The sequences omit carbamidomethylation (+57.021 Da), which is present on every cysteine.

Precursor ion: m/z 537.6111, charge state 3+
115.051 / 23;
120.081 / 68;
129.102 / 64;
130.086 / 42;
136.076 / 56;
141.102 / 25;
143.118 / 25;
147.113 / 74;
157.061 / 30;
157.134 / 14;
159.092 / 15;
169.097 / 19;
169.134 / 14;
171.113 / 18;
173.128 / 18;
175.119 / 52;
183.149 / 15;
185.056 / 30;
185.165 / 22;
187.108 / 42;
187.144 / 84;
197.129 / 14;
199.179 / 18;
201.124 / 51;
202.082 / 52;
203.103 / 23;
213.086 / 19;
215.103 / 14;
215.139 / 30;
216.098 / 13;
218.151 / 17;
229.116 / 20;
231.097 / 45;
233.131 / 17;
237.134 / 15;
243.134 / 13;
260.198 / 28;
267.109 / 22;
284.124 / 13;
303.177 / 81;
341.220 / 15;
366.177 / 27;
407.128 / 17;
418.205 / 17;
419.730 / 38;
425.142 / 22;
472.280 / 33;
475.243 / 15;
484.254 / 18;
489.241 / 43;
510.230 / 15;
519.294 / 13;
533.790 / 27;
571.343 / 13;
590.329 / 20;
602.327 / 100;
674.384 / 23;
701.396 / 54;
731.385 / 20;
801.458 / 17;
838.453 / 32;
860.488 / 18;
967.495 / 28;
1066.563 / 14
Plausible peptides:
#1 SNTEIVEHVLADGAR - 99%
Mods: none | Elemental formula: C67H111N21O25 | Calculated mass: 1609.8060 Da | Intensity explained: 34% | Bond coverage: 11 of 14 | From protein: Armadillo repeat-containing protein 4 (CELE_Y57A10A.27, Q9U210) | Position in protein: 224-238 | Taxon: Caenorhabditis elegans | Precursor neutral mass: 1609.811 Da
Matched peaks: y1 +R at 175.119, y3 +GA at 303.177, y4 +D at 418.205, y5 +A at 489.241, y6 +L at 602.327, y7 +V at 701.396, y8 +H at 838.453, y8++ at 419.730, y9 +E at 967.495, y9++ at 484.254, y10 +V at 1066.563, y10++ at 533.790, y11++ +I at 590.329, b2 +SN at 202.082, y9-H2O++ at 475.243, b2-NH3 at 185.056, VEH internal at 366.177

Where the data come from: The study's record names Caenorhabditis elegans and Homo sapiens. The enzyme used for digestion was trypsin. The instrument in this experiment was Q Exactive HF; ions were fragmented by HCD.